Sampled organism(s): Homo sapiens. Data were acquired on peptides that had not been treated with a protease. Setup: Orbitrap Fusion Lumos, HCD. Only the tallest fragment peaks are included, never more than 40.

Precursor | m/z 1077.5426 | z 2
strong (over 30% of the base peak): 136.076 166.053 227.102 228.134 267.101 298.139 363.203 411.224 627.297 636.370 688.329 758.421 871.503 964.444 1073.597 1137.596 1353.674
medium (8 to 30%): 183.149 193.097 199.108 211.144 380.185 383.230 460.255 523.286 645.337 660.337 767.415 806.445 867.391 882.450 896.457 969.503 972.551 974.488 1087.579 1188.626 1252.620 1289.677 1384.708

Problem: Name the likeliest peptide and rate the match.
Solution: LGGYPEAITDPAYKGQILTM(ox) (confidence 0.99)

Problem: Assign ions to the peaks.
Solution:
immonium Y 136.076
y1 166.053
b3 228.134
y2 267.101
int. PEA 298.139
int. AYK 363.203
y3 380.185
int. PEAI 411.224
int. PAYK 460.255
int. PEAITD 627.297
int. PAYKGQ 645.337
y6-H2O 660.337
b7 688.329
y7 806.445
y16²⁺ 882.450
y8 969.503
y10-CH4SO 1073.597
y10 1137.596
y11-CH4SO 1188.626
y11 1252.620
y12-CH4SO 1289.677
y12 1353.674

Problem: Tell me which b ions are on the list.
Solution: b3 and b7.

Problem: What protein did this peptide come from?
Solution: Carbamoyl-phosphate synthase [ammonia], mitochondrial (CPS1, P31327), residues 77 to 96.

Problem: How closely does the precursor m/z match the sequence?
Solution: The expected m/z is 1077.5430, making the error -0.4 ppm.